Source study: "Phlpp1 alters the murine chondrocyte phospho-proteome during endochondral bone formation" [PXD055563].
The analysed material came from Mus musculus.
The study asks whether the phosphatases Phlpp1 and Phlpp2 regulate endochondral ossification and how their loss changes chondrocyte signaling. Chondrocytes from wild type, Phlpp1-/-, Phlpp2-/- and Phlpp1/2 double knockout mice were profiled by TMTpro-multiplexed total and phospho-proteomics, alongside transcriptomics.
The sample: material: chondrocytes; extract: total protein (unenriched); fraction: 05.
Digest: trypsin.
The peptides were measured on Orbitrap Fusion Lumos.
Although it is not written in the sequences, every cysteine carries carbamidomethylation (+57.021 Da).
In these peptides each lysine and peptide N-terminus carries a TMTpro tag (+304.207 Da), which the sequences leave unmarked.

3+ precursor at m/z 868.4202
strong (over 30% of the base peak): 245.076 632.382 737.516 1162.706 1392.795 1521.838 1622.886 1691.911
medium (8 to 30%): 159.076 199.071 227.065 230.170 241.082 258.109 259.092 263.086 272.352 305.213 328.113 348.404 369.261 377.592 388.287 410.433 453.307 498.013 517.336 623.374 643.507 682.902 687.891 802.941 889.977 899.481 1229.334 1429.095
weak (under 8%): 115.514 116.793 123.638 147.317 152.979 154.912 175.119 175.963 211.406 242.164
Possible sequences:
#1 KPAQETEETSSQESAEED - confident, 99%
Modified residues: only the fixed ones; Chemical formula: C94[13C]14H173N23[15N]4O46; Calculated monoisotopic mass: 2602.2379 Da; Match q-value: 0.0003; Protein's organism: Mus musculus
Ions assigned: 263.086 (y2+), 737.516 (b1+), 369.261 (b1++), 453.307 (b3++), 517.336 (b4++), 1162.706 (b5+), 632.382 (b6++), 1392.795 (b7+), 1521.838 (b8+), 1622.886 (b9+), 245.076 (y2-H2O+), 623.374 (b6-H2O++), 687.891 (b7-H2O++), 802.941 (b9-H2O++), 1691.911 (b10-H2O+), 889.977 (b11-H2O++), 159.076 (internal SA), 241.082 (internal EE-H2O), 258.109 (internal QE), 259.092 (internal EE), 305.213 (intact tag)